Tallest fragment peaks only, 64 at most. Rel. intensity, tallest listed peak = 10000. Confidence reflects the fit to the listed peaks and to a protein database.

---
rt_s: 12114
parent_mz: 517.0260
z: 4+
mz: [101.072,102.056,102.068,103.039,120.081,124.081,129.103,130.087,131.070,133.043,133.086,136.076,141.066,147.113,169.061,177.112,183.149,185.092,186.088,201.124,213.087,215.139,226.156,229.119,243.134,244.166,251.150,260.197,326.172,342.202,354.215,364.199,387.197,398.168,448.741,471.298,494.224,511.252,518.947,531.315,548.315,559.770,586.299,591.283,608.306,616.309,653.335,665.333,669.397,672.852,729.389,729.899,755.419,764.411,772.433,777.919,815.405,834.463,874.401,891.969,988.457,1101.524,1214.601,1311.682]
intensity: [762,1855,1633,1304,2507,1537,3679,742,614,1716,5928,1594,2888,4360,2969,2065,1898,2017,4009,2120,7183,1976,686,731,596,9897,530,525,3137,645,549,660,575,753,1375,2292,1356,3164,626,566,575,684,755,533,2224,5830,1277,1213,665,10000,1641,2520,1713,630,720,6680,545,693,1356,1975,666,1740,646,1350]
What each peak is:
147.113 y1 +K
244.166 y2 +P
471.298 y4 +VQ
559.770 y9 2+
616.309 y10 2+ +I
672.852 y11 2+ +L
729.389 y12 2+ +I
777.919 y13 2+ +P
518.947 y13 3+
891.969 y15 2+ +DL
186.088 b2 +AN
398.168 b4 +PD
511.252 b5 +L
608.306 b6 +P
129.103 y1-H2O
130.087 y1-NH3
226.156 y2-H2O
354.215 y3-H2O
169.061 b2-NH3
494.224 b5-NH3
591.283 b6-NH3
185.092 PD-CO internal
201.124 DL-CO internal
213.087 PD internal
229.119 DL internal
326.172 PDL internal
101.072 immonium Q
102.056 immonium E
133.043 immonium C(cam)
Peptide: ANPDLPILIREC[+57.0215]SDVQPK (confidence 0.99)
PTMs: carbamidomethylation on C12 | Calculated mass: 2064.0674 Da | Precursor mass error: +3.6 ppm | Intensity explained: 64% | Backbone bonds with an ion: 11 of 17 | From protein: NADH dehydrogenase [ubiquinone] 1 alpha subcomplex subunit 2 (NDUFA2, O43678) | Location: 47-64 | Organism: Homo sapiens | Observed mass: 2064.075 Da | Stretches of unproven order: A1-N2, R10-D14, V15-Q16

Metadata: Derived from Homo sapiens. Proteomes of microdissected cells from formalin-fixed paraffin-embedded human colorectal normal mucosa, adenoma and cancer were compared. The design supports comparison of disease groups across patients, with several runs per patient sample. Sample conditions: material: colorectal tissue, microdissected cells (FFPE); clinical group: adenoma. For digestion, trypsin was used. Fragmentation method: HCD.